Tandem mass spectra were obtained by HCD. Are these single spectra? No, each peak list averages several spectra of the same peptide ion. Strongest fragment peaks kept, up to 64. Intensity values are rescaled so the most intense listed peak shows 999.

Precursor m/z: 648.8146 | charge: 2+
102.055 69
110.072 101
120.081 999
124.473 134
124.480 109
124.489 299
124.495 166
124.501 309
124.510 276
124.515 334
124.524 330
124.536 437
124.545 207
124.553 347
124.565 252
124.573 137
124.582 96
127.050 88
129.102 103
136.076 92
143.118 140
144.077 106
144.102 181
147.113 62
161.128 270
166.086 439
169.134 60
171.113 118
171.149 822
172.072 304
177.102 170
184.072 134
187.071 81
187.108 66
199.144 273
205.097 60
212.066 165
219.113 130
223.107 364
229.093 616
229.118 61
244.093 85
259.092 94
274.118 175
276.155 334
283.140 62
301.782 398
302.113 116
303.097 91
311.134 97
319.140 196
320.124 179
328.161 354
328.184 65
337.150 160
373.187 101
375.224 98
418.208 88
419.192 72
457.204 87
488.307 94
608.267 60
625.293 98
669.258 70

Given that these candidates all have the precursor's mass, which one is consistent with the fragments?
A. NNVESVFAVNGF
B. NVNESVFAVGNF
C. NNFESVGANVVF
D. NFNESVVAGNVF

A, namely NNVESVFAVNGF. Series b and y, matched ions: 6 for A, 4 for B, 2 for C and 1 for D.

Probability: 99%
Fragment matches: 102.055 imm(E); 120.081 imm(F); 166.086 y1; 205.097 y2-H2O; 212.066 b2-NH3; 223.107 y2; 229.093 b2; 311.134 b3-NH3; 319.140 y3-H2O; 320.124 y3-NH3; 328.161 b3; 337.150 y3; 418.208 y4-H2O; 419.192 y4-NH3; 457.204 b4; 625.293 b6-H2O